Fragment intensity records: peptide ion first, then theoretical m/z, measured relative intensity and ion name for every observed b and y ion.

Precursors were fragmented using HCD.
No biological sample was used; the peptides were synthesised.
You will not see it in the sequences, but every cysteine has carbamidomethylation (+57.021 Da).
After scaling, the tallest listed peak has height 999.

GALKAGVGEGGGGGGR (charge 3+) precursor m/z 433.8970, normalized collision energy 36
mz:129.066, int:100, ion:b(2); mz:145.085, int:30, ion:y(3)^2+; mz:173.595, int:110, ion:y(4)^2+; mz:175.119, int:160, ion:y(1); mz:202.106, int:120, ion:y(5)^2+
mz:230.617, int:70, ion:y(6)^2+; mz:232.140, int:90, ion:y(2); mz:242.150, int:30, ion:b(3); mz:289.162, int:340, ion:y(3); mz:346.183, int:609, ion:y(4)
mz:370.245, int:30, ion:b(4); mz:403.205, int:719, ion:y(5); mz:460.226, int:470, ion:y(6); mz:498.303, int:150, ion:b(6); mz:517.248, int:999, ion:y(7)
mz:529.771, int:30, ion:y(13)^2+; mz:597.372, int:80, ion:b(7); mz:646.290, int:60, ion:y(8); mz:654.393, int:140, ion:b(8); mz:703.312, int:140, ion:y(9)
mz:859.402, int:50, ion:y(11); mz:930.439, int:70, ion:y(12)

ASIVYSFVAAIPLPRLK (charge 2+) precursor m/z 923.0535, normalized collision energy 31
mz:147.113, int:30, ion:y(1); mz:159.076, int:20, ion:b(2); mz:272.160, int:200, ion:b(3); mz:371.229, int:200, ion:b(4); mz:513.351, int:190, ion:y(4)
mz:534.292, int:40, ion:b(5); mz:621.324, int:40, ion:b(6); mz:626.435, int:30, ion:y(5); mz:723.488, int:999, ion:y(6); mz:737.943, int:20, ion:y(13)^2+
mz:768.393, int:30, ion:b(7); mz:787.477, int:30, ion:y(14)^2+; mz:836.572, int:280, ion:y(7); mz:867.461, int:30, ion:b(8); mz:907.609, int:370, ion:y(8)
mz:938.498, int:40, ion:b(9); mz:978.646, int:659, ion:y(9); mz:1009.535, int:40, ion:b(10); mz:1077.714, int:400, ion:y(10); mz:1122.619, int:20, ion:b(11)
mz:1224.783, int:260, ion:y(11); mz:1311.815, int:470, ion:y(12); mz:1474.878, int:370, ion:y(13); mz:1573.946, int:60, ion:y(14)

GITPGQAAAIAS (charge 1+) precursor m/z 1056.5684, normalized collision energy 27
mz:171.113, int:20, ion:b(2); mz:272.160, int:30, ion:b(3); mz:503.282, int:20, ion:y(6); mz:554.293, int:130, ion:b(6); mz:625.330, int:210, ion:b(7)
mz:696.367, int:340, ion:b(8); mz:767.405, int:859, ion:b(9); mz:785.415, int:999, ion:y(9); mz:880.489, int:779, ion:b(10); mz:886.463, int:210, ion:y(10)
mz:951.526, int:390, ion:b(11)

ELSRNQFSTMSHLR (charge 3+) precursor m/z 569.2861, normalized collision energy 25
mz:175.119, int:166, ion:y(1); mz:243.134, int:166, ion:b(2); mz:288.203, int:83, ion:y(2); mz:322.171, int:83, ion:y(5)^2+; mz:364.688, int:166, ion:b(6)^2+
mz:372.695, int:250, ion:y(6)^2+; mz:416.211, int:250, ion:y(7)^2+; mz:425.262, int:250, ion:y(3); mz:438.222, int:166, ion:b(7)^2+; mz:481.738, int:166, ion:b(8)^2+
mz:512.294, int:916, ion:y(4); mz:643.334, int:666, ion:y(5); mz:728.369, int:333, ion:b(6); mz:732.362, int:999, ion:y(12)^2+; mz:744.382, int:749, ion:y(6)
mz:788.904, int:83, ion:y(13)^2+; mz:831.414, int:916, ion:y(7); mz:875.437, int:166, ion:b(7); mz:962.469, int:83, ion:b(8); mz:978.483, int:83, ion:y(8)
mz:1063.517, int:83, ion:b(9)

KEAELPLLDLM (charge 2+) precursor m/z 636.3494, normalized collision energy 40
mz:150.058, int:470, ion:y(1); mz:258.145, int:110, ion:b(2); mz:263.142, int:280, ion:y(2); mz:329.182, int:70, ion:b(3); mz:334.684, int:120, ion:b(6)^2+
mz:378.169, int:10, ion:y(3); mz:391.226, int:10, ion:b(7)^2+; mz:458.225, int:130, ion:b(4); mz:571.309, int:999, ion:b(5); mz:668.361, int:130, ion:b(6)
mz:701.390, int:40, ion:y(6); mz:781.445, int:559, ion:b(7); mz:894.529, int:80, ion:b(8); mz:1009.556, int:390, ion:b(9); mz:1122.641, int:20, ion:b(10)

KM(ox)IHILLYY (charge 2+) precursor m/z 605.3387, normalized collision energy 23
mz:182.081, int:150, ion:y(1); mz:276.138, int:10, ion:b(2); mz:320.186, int:10, ion:b(5)^2+; mz:345.145, int:599, ion:y(2); mz:376.728, int:140, ion:b(6)^2+
mz:389.222, int:20, ion:b(3); mz:433.270, int:619, ion:b(7)^2+; mz:458.229, int:60, ion:y(3); mz:514.802, int:999, ion:b(8)^2+; mz:526.281, int:60, ion:b(4)
mz:571.313, int:50, ion:y(4); mz:639.365, int:140, ion:b(5); mz:684.397, int:20, ion:y(5); mz:752.449, int:220, ion:b(6); mz:821.456, int:40, ion:y(6)
mz:865.533, int:669, ion:b(7); mz:934.540, int:10, ion:y(7); mz:1028.596, int:140, ion:b(8); mz:1081.575, int:30, ion:y(8)

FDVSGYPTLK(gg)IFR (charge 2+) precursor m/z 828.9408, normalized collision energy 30
mz:175.119, int:40, ion:y(1); mz:263.103, int:210, ion:b(2); mz:322.187, int:40, ion:y(2); mz:362.171, int:70, ion:b(3); mz:435.271, int:50, ion:y(3)
mz:449.203, int:30, ion:b(4); mz:494.801, int:170, ion:y(7)^2+; mz:506.225, int:30, ion:b(5); mz:576.332, int:30, ion:y(8)^2+; mz:648.359, int:20, ion:y(10)^2+
mz:669.288, int:40, ion:b(6); mz:677.409, int:60, ion:y(4); mz:790.493, int:30, ion:y(5); mz:891.541, int:50, ion:y(6); mz:988.594, int:999, ion:y(7)
mz:1151.657, int:100, ion:y(8); mz:1208.679, int:170, ion:y(9); mz:1295.711, int:190, ion:y(10); mz:1394.779, int:20, ion:y(11)

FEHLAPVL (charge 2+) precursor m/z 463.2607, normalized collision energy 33
mz:132.102, int:759, ion:y(1); mz:231.170, int:60, ion:y(2); mz:299.653, int:50, ion:b(5)^2+; mz:328.223, int:50, ion:y(3); mz:348.179, int:300, ion:b(6)^2+
mz:414.177, int:589, ion:b(3); mz:527.261, int:380, ion:b(4); mz:598.298, int:999, ion:b(5); mz:695.351, int:180, ion:b(6); mz:794.420, int:90, ion:b(7)

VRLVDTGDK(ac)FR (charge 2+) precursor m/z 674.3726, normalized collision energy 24
mz:175.119, int:110, ion:y(1); mz:256.177, int:70, ion:b(2); mz:468.329, int:30, ion:b(4); mz:492.293, int:480, ion:y(3); mz:513.783, int:20, ion:b(9)^2+
mz:583.356, int:969, ion:b(5); mz:664.341, int:40, ion:y(5); mz:765.389, int:999, ion:y(6); mz:856.452, int:460, ion:b(8); mz:880.416, int:120, ion:y(7)
mz:979.484, int:40, ion:y(8); mz:1026.558, int:70, ion:b(9); mz:1092.568, int:170, ion:y(9); mz:1173.626, int:90, ion:b(10)

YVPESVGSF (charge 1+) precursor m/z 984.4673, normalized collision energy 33
mz:166.086, int:110, ion:y(1); mz:253.118, int:120, ion:y(2); mz:263.139, int:90, ion:b(2); mz:310.140, int:160, ion:y(3); mz:409.208, int:50, ion:y(4)
mz:489.234, int:30, ion:b(4); mz:496.240, int:130, ion:y(5); mz:576.266, int:90, ion:b(5); mz:625.283, int:20, ion:y(6); mz:675.335, int:20, ion:b(6)
mz:722.336, int:999, ion:y(7)

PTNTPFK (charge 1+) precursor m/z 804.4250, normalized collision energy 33
mz:147.113, int:90, ion:y(1); mz:199.108, int:120, ion:b(2); mz:294.181, int:130, ion:y(2); mz:313.151, int:220, ion:b(3); mz:391.234, int:999, ion:y(3)
mz:414.198, int:290, ion:b(4); mz:492.282, int:180, ion:y(4); mz:511.251, int:50, ion:b(5); mz:606.325, int:110, ion:y(5); mz:658.320, int:40, ion:b(6)
mz:707.372, int:100, ion:y(6)

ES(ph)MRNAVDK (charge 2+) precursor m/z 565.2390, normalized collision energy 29
mz:147.113, int:719, ion:y(1); mz:262.140, int:999, ion:y(2); mz:361.208, int:100, ion:y(3); mz:417.219, int:360, ion:y(7)^2+; mz:432.245, int:40, ion:y(4)
mz:546.288, int:60, ion:y(5)

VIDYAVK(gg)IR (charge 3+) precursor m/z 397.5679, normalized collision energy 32
mz:175.119, int:270, ion:y(1); mz:213.160, int:180, ion:b(2); mz:288.203, int:400, ion:y(2); mz:315.208, int:50, ion:y(4)^2+; mz:328.187, int:220, ion:b(3)
mz:530.341, int:999, ion:y(3); mz:562.287, int:30, ion:b(5); mz:629.409, int:679, ion:y(4); mz:700.446, int:799, ion:y(5); mz:863.510, int:220, ion:y(6)
mz:978.537, int:220, ion:y(7)

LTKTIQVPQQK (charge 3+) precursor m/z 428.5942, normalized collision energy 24
mz:147.113, int:20, ion:y(1); mz:215.139, int:50, ion:b(2); mz:250.645, int:220, ion:y(4)^2+; mz:275.171, int:60, ion:y(2); mz:300.179, int:10, ion:y(5)^2+
mz:343.216, int:140, ion:b(6)^2+; mz:392.750, int:20, ion:b(7)^2+; mz:403.230, int:20, ion:y(3); mz:444.282, int:20, ion:b(4); mz:500.283, int:999, ion:y(4)
mz:535.322, int:120, ion:y(9)^2+; mz:557.366, int:30, ion:b(5); mz:585.846, int:300, ion:y(10)^2+; mz:599.351, int:130, ion:y(5); mz:685.424, int:260, ion:b(6)
mz:727.410, int:30, ion:y(6); mz:784.493, int:30, ion:b(7); mz:840.494, int:20, ion:y(7); mz:941.541, int:40, ion:y(8)